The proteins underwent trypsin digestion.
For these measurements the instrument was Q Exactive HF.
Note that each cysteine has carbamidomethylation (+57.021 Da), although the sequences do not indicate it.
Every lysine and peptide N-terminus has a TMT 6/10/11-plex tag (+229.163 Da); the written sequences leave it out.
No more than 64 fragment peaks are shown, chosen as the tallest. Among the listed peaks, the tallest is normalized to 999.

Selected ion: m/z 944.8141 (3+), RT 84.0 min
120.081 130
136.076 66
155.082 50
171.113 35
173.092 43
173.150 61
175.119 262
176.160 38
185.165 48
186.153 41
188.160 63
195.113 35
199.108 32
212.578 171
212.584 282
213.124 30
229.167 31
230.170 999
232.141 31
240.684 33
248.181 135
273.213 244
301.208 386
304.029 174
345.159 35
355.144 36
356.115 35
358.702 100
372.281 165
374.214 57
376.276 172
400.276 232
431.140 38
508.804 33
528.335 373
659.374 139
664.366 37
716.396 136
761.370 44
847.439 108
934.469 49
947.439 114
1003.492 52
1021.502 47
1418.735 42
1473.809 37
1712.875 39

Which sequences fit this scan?
AVQMGMSSVFFNKGENCIAAGR
Est. probability: 99%

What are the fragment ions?
ion	m/z
y(1)	175.119
y(2)	232.141
y(4)	374.214
y(7)	761.370
y(9)	947.439
y(11)	1418.735
y(13)	1712.875
b(1)	301.208
b(2)	400.276
b(3)	528.335
b(4)	659.374
b(5)	716.396
b(6)	847.439
b(7)	934.469
b(8)	1021.502
b(8)-H2O	1003.492
a(1)	273.213
a(2)	372.281
int(CIA)	345.159
F immonium	120.081
cleaved tag	230.170